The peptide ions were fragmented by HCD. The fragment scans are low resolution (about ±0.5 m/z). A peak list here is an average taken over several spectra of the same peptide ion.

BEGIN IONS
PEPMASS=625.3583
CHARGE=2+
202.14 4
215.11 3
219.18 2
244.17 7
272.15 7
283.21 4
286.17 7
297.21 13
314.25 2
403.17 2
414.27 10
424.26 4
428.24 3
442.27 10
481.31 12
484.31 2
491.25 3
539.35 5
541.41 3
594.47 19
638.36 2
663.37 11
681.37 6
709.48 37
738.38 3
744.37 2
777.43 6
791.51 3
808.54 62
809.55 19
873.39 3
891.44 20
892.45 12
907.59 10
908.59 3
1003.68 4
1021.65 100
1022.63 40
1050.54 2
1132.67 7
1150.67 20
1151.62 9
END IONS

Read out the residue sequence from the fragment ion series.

Precursor m/z 625.3583, charge 2+, neutral mass 1248.702 Da.

y series, reading in from the C-terminus, initial value water plus a proton (19.018):
y(n) 481.31: +462.29 = a stretch that the mass alone does not identify
y(n) 594.47: +113.16 = L/I
y(n) 709.48: +115.01 = D
y(n) 808.54: +99.06 = V
y(n) 907.59: +99.05 = V
y(n) 1021.65: +114.06 = perhaps N, or G + G
y(n) 1150.67: +129.02 = E
From: last y ion; to: whole peptide (MH+); difference: 99.04 = V

Stepping through the b ions from the N-terminus, beginning from a proton (1.007):
b(n) 286.17: +285.16 = tentatively E + R, or V + W, order unknown
b(n) 442.27: +156.10 = tentatively R, or G + V, order unknown
b(n) 541.41: +99.14 = V

b 286.17 plus y 1021.65 differs from the neutral mass plus two protons by 57.10 = G
b 286.17 plus y 907.59 differs from the neutral mass plus two protons by 56.96 = G

So far the sequence reads VEGGVVDL(462.29 Da), with masses in place of the unread parts. Each L may be isoleucine.

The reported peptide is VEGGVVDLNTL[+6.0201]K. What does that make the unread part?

462.29 = NTL[+6.0201]K (calculated 462.290)
Its calculated mass is 1248.702 Da, and the precursor gives 1248.702.

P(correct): 0.99
Annotation: 286.17 is b3, 414.27 is a5, 424.26 is b5-H2O, 442.27 is b5, 481.31 is y4, 541.41 is b6, 594.47 is y5, 638.36 is b7-H2O, 709.48 is y6, 791.51 is y7-NH3, 808.54 is y7, 809.55 is y7 M+1, 907.59 is y8, 908.59 is y8 M+1, 1003.68 is y10-H2O, 1021.65 is y10, 1022.63 is y10 M+1, 1132.67 is y11-H2O, 1150.67 is y11, 1151.62 is y11 M+1